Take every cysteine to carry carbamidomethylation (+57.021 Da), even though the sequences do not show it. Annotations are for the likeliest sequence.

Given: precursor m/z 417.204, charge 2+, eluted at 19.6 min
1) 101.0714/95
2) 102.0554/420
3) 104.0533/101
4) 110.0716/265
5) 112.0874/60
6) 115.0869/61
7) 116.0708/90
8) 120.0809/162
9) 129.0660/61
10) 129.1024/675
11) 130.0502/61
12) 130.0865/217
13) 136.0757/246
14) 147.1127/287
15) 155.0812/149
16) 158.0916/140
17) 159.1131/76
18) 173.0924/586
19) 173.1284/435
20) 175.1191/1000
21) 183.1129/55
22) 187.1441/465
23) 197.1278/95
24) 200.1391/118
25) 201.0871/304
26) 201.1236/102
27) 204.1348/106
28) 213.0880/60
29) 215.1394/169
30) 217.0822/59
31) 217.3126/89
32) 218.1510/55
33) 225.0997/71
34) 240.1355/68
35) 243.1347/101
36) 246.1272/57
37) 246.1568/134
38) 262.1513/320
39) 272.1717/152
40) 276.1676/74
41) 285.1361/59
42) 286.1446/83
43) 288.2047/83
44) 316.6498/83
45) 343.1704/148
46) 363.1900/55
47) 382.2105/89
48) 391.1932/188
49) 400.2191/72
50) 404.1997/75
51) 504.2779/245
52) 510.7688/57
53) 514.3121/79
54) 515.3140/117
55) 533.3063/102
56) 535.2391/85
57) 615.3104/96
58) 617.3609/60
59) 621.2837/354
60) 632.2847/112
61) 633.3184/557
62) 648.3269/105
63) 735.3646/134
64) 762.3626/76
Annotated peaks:
mz,ion
102.0554,immonium E
112.0874,immonium R-NH3
158.0916,y1-NH3
173.0924,a2
175.1191,y1
201.0871,b2
262.1513,y2
391.1932,y3
504.2779,y4
615.3104,y5-H2O
633.3184,y5
762.3626,y6
Possible sequences:
1. AEELESR, 50%
2. AEEIESR, 50%
Mass alone cannot separate the I and L versions.
Precursor neutral mass: 832.393 Da

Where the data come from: Taxon: Homo sapiens. Conditions of this sample: material: brain tissue; clinical group: idiopathic Parkinson's disease. Protein cleavage by trypsin. Which instrument and fragmentation? Q Exactive HF and HCD.